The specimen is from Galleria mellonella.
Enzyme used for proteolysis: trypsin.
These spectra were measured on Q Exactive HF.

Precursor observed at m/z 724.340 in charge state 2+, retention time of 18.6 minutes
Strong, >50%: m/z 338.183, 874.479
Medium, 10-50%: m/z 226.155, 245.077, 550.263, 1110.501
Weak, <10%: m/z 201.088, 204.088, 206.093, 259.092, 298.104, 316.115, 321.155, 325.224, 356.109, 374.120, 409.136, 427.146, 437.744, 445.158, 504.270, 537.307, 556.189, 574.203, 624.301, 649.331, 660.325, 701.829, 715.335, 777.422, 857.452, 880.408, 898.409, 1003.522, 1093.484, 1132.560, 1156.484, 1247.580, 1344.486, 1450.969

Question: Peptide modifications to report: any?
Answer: None to report.

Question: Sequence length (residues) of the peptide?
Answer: A total of 12 residues.

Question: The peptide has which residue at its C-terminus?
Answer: It is arginine (R).

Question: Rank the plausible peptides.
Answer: EADEEPKVPDYR (confidence 99%)

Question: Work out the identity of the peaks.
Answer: 338.183 y(2); 874.479 y(7); 550.263 y(4); 226.155 internal PK; 1110.501 b(10); 245.077 internal DE; 898.409 b(8); 715.335 p-H2O(2+); 649.331 y(5); 298.104 b(3)-H2O; 437.744 y(7)(2+); 537.307 internal PKVPD; 374.120 internal DEE; 445.158 b(4); 325.224 internal PKV; 316.115 b(3); 1003.522 y(8); 880.408 b(8)-H2O; 777.422 y(6); 427.146 b(4)-H2O; 259.092 internal EE; 321.155 y(2)-NH3; 574.203 b(5); 1247.580 y(10); 201.088 b(2); 1132.560 y(9); 624.301 y(10)(2+); 356.109 internal DEE-H2O; 857.452 y(7)-NH3; 556.189 b(5)-H2O

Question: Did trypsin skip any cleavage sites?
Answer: 1 missed, following K7.

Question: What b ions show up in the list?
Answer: b2, b3, b4, b5, b8 and b10.